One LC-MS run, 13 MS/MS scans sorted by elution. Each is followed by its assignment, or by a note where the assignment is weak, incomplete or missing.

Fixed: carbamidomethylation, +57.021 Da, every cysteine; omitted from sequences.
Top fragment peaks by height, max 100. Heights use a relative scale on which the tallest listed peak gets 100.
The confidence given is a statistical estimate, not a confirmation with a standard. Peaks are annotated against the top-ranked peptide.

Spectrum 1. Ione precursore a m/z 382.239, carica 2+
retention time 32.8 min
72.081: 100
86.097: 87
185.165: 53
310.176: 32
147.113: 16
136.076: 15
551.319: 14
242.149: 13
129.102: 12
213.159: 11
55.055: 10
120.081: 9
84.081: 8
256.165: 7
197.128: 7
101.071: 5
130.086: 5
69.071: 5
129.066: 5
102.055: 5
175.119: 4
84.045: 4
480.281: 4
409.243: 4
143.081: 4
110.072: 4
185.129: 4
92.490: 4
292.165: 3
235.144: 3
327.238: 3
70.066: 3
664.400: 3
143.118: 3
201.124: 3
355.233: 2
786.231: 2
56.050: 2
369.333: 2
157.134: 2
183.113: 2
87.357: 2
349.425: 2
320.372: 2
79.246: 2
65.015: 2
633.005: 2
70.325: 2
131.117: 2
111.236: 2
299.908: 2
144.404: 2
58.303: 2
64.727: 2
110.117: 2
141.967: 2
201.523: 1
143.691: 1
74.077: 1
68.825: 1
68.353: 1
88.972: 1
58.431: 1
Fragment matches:
147.113 y1
310.176 y2
409.243 y3
480.281 y4
551.319 y5
664.400 y6
213.159 b2
355.233 b4
129.102 y1-H2O
130.086 y1-NH3
292.165 y2-H2O
185.165 a2
327.238 a4
143.081 internal-AA
157.134 internal-LA-CO
185.129 internal-LA
242.149 internal-AAV
256.165 internal-LAA
72.081 immonium V
84.081 immonium K-NH3
86.097 immonium L/I
136.076 immonium Y
Top hit: VLAAVYK
Confidence in the match: 0.95

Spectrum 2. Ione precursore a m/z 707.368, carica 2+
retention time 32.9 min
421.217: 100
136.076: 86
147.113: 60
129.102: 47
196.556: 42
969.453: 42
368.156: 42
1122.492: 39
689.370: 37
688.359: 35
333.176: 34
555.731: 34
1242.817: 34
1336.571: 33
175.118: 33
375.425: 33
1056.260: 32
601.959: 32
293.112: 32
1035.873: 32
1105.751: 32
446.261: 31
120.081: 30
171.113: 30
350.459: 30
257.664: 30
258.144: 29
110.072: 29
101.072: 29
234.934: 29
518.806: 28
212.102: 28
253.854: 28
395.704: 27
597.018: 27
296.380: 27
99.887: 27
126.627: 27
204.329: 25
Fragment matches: nothing assigned
Top hit: none found

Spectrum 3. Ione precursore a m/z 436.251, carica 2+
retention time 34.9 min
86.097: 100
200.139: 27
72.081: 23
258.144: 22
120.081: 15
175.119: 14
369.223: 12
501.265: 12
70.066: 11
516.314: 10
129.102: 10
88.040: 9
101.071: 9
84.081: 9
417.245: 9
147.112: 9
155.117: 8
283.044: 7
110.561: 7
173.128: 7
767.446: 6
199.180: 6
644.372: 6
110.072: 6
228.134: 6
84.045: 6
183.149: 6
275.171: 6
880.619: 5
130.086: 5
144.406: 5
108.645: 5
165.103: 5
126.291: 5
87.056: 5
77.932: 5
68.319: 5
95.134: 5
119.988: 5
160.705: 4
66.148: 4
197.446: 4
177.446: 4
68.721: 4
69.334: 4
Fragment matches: nothing assigned
Top hit: no reliable match

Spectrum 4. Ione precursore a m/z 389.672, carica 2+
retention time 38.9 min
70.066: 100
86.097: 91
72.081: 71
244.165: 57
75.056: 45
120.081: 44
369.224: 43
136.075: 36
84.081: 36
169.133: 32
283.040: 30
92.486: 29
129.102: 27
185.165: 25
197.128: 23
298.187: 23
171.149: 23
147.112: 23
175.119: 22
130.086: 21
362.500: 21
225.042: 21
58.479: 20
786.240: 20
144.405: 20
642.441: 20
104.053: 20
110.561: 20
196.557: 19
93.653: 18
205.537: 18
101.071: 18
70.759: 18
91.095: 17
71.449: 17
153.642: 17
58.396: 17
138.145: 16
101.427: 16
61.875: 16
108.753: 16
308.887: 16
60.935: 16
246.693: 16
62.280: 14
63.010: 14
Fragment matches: nothing assigned
Top hit: unassigned

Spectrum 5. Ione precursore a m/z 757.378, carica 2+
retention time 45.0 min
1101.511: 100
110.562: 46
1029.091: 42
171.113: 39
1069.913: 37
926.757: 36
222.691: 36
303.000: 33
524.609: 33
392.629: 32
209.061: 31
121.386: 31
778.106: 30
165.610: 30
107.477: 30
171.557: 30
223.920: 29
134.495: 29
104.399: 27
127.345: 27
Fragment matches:
1101.511 y10
171.113 b2
Top hit: VALEPESEGVQAER
Confidence in the match: 0.60

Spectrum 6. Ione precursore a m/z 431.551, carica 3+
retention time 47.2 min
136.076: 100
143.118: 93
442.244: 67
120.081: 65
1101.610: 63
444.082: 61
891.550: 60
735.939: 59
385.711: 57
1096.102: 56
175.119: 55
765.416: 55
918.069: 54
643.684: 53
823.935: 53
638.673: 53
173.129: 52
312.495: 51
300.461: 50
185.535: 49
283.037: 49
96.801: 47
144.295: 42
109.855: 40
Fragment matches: nothing assigned
Top hit: none found

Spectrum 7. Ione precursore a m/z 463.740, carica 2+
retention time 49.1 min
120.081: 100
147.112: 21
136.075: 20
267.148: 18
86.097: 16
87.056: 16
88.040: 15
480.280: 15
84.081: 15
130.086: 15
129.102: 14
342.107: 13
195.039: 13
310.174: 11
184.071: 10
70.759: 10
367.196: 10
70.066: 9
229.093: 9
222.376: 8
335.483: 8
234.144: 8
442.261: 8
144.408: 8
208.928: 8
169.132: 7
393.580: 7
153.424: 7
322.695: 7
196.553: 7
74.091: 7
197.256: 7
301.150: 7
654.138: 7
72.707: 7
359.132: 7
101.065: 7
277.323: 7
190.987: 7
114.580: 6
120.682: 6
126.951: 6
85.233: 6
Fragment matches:
147.112 y1
310.174 y2
367.196 y3
480.280 y4
229.093 b2
129.102 y1-H2O
130.086 y1-NH3
359.132 b3-NH3
87.056 a1
84.081 immonium K-NH3
86.097 immonium L/I
120.081 immonium F
136.075 immonium Y
Top hit: NNFALGYK
Confidence in the match: 0.40
Lower-ranked matches: NNFAIGYK (confidence 0.40)

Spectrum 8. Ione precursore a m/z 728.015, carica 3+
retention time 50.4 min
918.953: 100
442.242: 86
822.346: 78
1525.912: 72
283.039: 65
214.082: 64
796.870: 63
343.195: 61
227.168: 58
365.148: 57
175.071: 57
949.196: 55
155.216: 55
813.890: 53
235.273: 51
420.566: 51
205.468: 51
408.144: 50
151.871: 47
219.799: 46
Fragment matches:
813.890 y16 2+
918.953 y18 2+
175.071 b2
214.082 b3-H2O
Top hit: SSGNPICSIHDQGAGGNGNVLK
Confidence in the match: 0.60

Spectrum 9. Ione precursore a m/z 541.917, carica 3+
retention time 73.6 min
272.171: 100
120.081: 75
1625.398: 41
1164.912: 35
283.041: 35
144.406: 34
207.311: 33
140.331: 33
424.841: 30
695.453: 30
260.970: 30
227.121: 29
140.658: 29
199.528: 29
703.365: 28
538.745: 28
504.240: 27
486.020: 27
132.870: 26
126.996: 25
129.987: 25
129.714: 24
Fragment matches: nothing assigned
Top hit: no confident match

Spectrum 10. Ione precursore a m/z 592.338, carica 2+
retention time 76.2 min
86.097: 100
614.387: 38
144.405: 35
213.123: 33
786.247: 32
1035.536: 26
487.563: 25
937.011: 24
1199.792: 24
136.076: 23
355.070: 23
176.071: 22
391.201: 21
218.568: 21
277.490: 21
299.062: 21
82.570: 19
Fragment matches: nothing assigned
Top hit: none found

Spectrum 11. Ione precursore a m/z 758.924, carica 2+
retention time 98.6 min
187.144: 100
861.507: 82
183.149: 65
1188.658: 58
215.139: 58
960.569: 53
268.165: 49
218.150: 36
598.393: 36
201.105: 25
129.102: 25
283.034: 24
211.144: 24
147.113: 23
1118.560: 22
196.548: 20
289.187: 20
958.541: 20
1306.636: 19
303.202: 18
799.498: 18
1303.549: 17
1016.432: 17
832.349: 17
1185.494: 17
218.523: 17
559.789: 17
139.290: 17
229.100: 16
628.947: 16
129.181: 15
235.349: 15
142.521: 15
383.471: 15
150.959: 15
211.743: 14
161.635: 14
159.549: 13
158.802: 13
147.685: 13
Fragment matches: nothing assigned
Top hit: no peptide assigned

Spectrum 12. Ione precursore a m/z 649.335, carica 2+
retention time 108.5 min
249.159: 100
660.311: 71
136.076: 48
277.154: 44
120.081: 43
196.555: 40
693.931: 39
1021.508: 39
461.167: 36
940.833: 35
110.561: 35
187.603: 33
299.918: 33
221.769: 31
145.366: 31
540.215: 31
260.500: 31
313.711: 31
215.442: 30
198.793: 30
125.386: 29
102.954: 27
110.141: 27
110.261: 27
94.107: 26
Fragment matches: nothing assigned
Top hit: unknown

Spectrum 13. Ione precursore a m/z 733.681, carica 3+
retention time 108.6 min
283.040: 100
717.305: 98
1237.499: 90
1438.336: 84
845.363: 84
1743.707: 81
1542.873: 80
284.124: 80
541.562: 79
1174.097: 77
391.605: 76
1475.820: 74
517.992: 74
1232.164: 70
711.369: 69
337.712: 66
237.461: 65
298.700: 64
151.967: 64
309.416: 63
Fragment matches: nothing assigned
Top hit: unassigned

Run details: The analysed material came from Sparus aurata. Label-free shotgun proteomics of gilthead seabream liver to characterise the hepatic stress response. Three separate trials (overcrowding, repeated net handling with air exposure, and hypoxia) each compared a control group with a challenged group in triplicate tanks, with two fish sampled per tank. Experimental condition: material: liver; trial: net handling; time: 45 days. The digesting enzyme was trypsin. Measured on Q Exactive.